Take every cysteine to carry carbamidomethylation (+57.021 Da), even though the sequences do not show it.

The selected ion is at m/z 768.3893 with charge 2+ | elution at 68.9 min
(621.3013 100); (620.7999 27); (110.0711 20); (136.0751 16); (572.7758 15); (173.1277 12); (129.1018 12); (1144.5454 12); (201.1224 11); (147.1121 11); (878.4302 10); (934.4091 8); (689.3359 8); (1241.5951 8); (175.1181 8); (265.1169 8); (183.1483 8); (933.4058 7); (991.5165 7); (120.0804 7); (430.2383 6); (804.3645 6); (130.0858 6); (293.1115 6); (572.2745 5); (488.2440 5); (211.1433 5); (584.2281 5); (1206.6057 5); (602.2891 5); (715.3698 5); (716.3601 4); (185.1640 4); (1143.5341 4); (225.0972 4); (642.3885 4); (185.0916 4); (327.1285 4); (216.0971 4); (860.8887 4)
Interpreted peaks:
ion	m/z
y1 +R	175.1181
y4 +PES	488.2440
y5 +N	602.2891
y6 +I	715.3698
y7 +Y	878.4302
y8 +L	991.5165
y10 +SQ	1206.6057
b2 +TV	201.1224
a2	173.1277
immonium Y	136.0751
Peptide matches:
1) TVESQLYINPESR | 99%
PTMs: none
Calculated monoisotopic mass: 1534.7627 Da
Precursor error: +0.9 ppm
Backbone bonds with an ion: 8 of 12
Protein match: Dedicator of cytokinesis 4b (DOCK4, A0A671Y5X4)
Position in protein: 807-819
Probable second peptide in the scan: YEPPIEDGAMPSAR, charge 2, m/z 766.86; its peaks: b2 293.1115, y4 430.2383, y7 689.3359, y8 804.3645, y9 933.4058, y11 1143.5341

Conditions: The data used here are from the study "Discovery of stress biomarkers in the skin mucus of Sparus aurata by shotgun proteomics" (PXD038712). Sample from Sparus aurata. Sample conditions: material: skin mucus; treatment: hypoxia. Peptides were generated by digestion with trypsin. Data acquired on Q Exactive.